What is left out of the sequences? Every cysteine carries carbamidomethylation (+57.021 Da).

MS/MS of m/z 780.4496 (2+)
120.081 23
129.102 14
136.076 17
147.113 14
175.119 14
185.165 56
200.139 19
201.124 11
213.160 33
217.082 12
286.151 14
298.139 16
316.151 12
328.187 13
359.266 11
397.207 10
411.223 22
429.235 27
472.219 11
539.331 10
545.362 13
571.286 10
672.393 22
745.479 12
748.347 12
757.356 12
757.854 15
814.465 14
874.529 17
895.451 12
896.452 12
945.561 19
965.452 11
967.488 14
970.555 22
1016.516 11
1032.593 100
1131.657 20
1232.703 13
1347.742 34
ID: IVDTVSAESLSVLVK, probability 99%
Modified residues: none; Matched intensity: 62%; Protein: Alanine--tRNA ligase, mitochondrial (AARS2, Q5JTZ9); Location: 884-898; Neutral mass: 1558.885 Da; Residues the ladder does not order: I1-V2, S9-L10, S11-V12, L13-V14
Annotated peaks: y1-H2O = 129.10 | y1 = 147.11 | a2 = 185.17 | internal TV = 201.12 | b2 = 213.16 | internal DT = 217.08 | internal VDT-H2O = 298.14 | internal VDT = 316.15 | b3 = 328.19 | y3 = 359.27 | b4-H2O = 411.22 | b4 = 429.24 | y5 = 545.36 | y7 = 745.48 | y8 = 874.53 | y9 = 945.56 | y10 = 1032.59 | y11 = 1131.66 | y12 = 1232.70 | y13 = 1347.74

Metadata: The material is from Homo sapiens. Recorded for this sample: run type: fraction series; strain: Hep3B; material: cells; health: hepatocellular carcinoma; method: Q Exactive, data-dependent LC-MS/MS; fraction: fraction 12. Frag. method: HCD.